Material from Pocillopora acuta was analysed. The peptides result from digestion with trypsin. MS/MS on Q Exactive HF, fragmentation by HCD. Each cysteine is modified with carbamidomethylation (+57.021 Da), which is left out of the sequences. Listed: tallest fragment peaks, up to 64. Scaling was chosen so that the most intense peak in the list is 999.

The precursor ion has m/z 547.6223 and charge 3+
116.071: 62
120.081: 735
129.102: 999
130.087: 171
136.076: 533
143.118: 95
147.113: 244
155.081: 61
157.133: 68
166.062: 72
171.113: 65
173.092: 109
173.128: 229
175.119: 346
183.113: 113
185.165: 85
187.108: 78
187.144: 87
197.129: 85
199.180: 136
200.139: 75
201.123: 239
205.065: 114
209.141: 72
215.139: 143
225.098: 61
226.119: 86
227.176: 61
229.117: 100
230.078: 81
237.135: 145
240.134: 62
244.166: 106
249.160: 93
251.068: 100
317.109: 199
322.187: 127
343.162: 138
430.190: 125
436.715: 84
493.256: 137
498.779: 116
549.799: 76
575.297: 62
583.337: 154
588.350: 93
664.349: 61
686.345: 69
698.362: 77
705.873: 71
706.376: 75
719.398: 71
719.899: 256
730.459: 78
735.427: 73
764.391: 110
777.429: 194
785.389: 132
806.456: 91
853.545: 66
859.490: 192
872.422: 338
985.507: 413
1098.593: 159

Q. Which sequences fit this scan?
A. ISNDLILSSDHSIAR (secure, 99%)

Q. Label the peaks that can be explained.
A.
985.51 y9
175.12 y1
872.42 y8
201.12 b2
173.13 a2
317.11 internal-SND
1098.59 y10
583.34 y5
343.16 internal-NDL
493.26 y9++
785.39 y7
430.19 b4
183.11 b2-H2O
764.39 y14++
436.72 y8++
698.36 y6
549.80 y10++

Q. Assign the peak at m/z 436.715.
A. m/z 436.715 = y8++; the last 8 residues (SSDHSIAR), charge 2+.

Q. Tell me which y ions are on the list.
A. y1, y5, y6, y7, y8, y9, y10 and y14.